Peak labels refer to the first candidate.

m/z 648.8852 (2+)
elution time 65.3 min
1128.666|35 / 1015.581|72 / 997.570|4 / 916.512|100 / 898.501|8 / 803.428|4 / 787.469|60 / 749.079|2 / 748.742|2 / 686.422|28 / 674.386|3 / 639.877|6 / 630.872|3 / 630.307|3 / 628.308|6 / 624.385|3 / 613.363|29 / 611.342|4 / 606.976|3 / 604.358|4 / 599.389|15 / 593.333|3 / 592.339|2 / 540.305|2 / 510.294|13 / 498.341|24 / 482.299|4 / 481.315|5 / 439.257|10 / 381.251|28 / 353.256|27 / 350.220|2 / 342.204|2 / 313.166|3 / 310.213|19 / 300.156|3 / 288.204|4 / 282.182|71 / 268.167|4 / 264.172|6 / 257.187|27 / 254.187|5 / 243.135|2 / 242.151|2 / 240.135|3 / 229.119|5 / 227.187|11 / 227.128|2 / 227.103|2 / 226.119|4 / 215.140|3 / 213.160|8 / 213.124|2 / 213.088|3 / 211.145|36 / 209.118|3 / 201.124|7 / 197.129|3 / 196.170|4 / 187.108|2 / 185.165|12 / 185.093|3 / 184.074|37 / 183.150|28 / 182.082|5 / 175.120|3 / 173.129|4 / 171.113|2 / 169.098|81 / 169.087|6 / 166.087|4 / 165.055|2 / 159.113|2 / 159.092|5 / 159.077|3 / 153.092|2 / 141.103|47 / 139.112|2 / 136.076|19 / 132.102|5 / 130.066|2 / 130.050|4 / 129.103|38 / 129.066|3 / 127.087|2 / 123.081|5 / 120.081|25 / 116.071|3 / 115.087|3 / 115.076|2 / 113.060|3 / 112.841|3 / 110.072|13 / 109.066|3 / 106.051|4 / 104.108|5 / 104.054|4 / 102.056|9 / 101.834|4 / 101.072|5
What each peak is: y1 +L (132.102) | y2 +R (288.204) | y4 +PL (498.341) | y5 +T (599.389) | y6 +S (686.422) | y7 +T (787.469) | y8 +E (916.512) | y9 +V (1015.581) | y10 +L (1128.666) | y11++ +P (613.363) | b2 +AP (169.098) | b3 +L (282.182) | b4 +V (381.251) | b5 +E (510.294) | b6 +T (611.342) | y4-NH3 (481.315) | y8-H2O (898.501) | y9-H2O (997.570) | y11-H2O++ (604.358) | b3-H2O (264.172) | b6-H2O (593.333) | a2 (141.103) | a3 (254.187) | a4 (353.256) | a5 (482.299) | prec-H2O++ (639.877) | int. PL-CO (183.150) | int. LV-CO (185.165) | int. VE-CO (201.124) | int. PL (211.145) | int. LV (213.160) | int. VE (229.119) | int. PLV (310.213) | int. LVE (342.204) | int. PLVE (439.257) | int. PLVET (540.305) | E immonium (102.056)
Call: APLVETSTPLRL - near certain
PTMs: none
Molecular formula: C58H101N15O18
Explained intensity: 70%
Organism: Mus musculus
Order taken from the database: P9-L10

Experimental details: This one is from Mus musculus. Undigested sample; no protease applied. Fragmentation | HCD.